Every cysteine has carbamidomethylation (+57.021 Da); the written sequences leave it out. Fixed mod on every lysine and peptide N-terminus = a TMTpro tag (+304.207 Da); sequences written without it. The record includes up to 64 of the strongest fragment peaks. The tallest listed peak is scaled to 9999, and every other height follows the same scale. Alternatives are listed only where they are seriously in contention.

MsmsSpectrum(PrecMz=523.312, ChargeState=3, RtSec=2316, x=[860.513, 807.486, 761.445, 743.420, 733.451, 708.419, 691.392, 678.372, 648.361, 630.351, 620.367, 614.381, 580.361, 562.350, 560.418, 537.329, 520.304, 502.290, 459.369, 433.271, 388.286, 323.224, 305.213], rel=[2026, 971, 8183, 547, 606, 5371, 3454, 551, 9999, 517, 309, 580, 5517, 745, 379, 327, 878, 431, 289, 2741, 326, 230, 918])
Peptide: QSQLVQEK (99%)
Mods: only the fixed ones | Elemental formula: C56[13C]14H120N14[15N]4O21 | Intensity explained: 93% | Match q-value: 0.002 | Source protein: Alpha-taxilin (TXLNA, P40222) | Protein's organism: Homo sapiens | Neutral mass: 1566.914 Da | Order taken from the database: E7-K8
Peak identities: 580.361 y2, 708.419 y3, 807.486 y4, 433.271 b1, 520.304 b2, 648.361 b3, 761.445 b4, 860.513 b5, 562.350 y2-H2O, 691.392 y3-NH3, 502.290 b2-H2O, 630.351 b3-H2O, 620.367 a3, 733.451 a4, 305.213 cleaved tag

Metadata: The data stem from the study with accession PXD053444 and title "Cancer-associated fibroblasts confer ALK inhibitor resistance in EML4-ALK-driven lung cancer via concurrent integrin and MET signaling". The sample under study is from Homo sapiens. Proteolysis was carried out with trypsin. Recorded on Q Exactive.